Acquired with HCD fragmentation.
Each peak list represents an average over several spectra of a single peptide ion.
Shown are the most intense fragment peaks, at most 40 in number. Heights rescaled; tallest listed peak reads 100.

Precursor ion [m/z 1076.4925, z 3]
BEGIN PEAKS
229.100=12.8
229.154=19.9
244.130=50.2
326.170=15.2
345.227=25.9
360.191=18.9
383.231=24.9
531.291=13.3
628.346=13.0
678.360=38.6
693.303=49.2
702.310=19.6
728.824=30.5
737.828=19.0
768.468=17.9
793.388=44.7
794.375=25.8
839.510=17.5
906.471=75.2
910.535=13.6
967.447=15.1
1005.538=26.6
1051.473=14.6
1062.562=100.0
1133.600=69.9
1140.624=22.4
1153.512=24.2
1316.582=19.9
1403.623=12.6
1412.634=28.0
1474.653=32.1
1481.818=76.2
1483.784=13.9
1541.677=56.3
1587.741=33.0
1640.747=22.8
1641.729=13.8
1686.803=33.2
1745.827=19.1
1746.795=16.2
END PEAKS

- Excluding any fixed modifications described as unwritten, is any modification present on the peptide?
  Yes, glutathionylation on C18.

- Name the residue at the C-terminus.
  R, arginine.

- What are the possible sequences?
  APAMMAGHSLGEYSALVC(gsh)AGVIDFADAVR (99%)

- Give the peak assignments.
  345.227  y3
531.291  y5
678.360  y6
693.303  b14-H2O²⁺
702.310  b14²⁺
728.824  b15-H2O²⁺
737.828  b15²⁺
793.388  y7
794.375  b16²⁺
906.471  y8
967.447  b10
1005.538  y9
1062.562  y10
1133.600  y11
1153.512  b12
1316.582  b13
1403.623  b14
1474.653  b15
1541.677  y12
1587.741  b16
1640.747  y13
1641.729  y13 M+1
1686.803  b17